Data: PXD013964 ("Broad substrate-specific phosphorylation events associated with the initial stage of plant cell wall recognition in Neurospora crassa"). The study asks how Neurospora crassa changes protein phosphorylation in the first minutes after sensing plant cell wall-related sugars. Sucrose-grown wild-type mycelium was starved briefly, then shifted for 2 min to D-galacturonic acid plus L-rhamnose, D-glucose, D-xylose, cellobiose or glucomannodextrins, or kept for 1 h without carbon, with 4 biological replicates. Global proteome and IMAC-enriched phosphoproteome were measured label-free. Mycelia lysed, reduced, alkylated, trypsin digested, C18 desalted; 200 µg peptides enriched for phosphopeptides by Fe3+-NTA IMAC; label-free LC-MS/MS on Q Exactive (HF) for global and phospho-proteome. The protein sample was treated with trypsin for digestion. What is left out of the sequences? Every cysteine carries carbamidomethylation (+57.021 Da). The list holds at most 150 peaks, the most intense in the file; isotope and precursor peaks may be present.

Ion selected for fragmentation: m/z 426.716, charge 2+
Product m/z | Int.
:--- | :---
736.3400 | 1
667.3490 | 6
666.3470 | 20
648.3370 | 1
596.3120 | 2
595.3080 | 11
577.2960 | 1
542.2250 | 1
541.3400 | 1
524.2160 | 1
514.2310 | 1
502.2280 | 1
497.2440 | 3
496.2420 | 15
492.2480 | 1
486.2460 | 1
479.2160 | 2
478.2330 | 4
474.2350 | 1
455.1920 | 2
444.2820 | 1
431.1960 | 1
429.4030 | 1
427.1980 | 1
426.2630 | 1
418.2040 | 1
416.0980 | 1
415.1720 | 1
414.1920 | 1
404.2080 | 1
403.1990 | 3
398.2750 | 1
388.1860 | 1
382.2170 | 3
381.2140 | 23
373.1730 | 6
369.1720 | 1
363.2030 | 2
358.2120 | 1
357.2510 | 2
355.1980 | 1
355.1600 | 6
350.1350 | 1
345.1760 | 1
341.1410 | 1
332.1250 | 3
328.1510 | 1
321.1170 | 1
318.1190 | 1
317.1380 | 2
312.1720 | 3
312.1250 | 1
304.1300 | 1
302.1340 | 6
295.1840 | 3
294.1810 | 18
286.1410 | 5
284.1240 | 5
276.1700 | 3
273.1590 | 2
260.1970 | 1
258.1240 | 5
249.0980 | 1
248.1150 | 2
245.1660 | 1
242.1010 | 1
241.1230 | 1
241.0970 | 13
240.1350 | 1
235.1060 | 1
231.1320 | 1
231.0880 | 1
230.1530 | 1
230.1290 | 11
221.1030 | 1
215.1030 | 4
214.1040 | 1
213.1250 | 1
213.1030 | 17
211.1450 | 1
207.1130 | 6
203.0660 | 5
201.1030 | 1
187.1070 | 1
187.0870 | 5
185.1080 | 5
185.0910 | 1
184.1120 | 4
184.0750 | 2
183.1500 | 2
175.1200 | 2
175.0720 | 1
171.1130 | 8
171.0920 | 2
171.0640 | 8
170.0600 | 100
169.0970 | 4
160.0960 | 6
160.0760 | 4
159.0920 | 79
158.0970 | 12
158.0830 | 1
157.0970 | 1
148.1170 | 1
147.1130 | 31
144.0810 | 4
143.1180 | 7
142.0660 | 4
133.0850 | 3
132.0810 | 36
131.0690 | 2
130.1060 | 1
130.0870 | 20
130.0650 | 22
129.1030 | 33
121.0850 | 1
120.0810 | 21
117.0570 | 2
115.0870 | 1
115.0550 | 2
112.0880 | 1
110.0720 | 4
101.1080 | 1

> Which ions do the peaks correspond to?
y1 +K: 147.11
y2 +F: 294.18
y3 +S: 381.21
y4 +D: 496.24
y5 +V: 595.31
y6 +A: 666.35
b2 +WA: 258.12
y1-H2O: 129.10
y1-NH3: 130.09
y2-H2O: 276.17
y3-H2O: 363.20
y4-H2O: 478.23
y4-NH3: 479.22
y5-H2O: 577.30
y6-H2O: 648.34
a2: 230.13
parent-NH3 2+: 418.20
int. AV-CO: 143.12
int. AV: 171.11
int. DS-CO: 175.07
int. VD-CO: 187.11
int. DS: 203.07
int. SF-CO: 207.11
int. VD: 215.10
int. SF: 235.11
int. VDS-H2O: 284.12
int. AVD: 286.14
int. VDS: 302.13
int. DSF-H2O: 332.13
int. DSF: 350.14
int. AVDS: 373.17
immonium K: 101.11
immonium F: 120.08
immonium W: 159.09
immonium F isotope: 121.09
y1-H2O isotope: 130.11
y1 isotope: 148.12
immonium W isotope: 160.10
a2 isotope: 231.13
y2 isotope: 295.18
y3 isotope: 382.22
y4 isotope: 497.24
y5 isotope: 596.31
y6 isotope: 667.35

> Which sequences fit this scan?
  WAVDSFK	0.99

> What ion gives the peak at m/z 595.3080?
The peak at m/z 595.3080 belongs to y5, i.e. the last 5 residues (VDSFK), charge 1+.

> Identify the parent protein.
5-methyltetrahydropteroyltriglutamate--homocysteine S-methyltransferase (met-8, Q1K5P6), residues 631 to 637.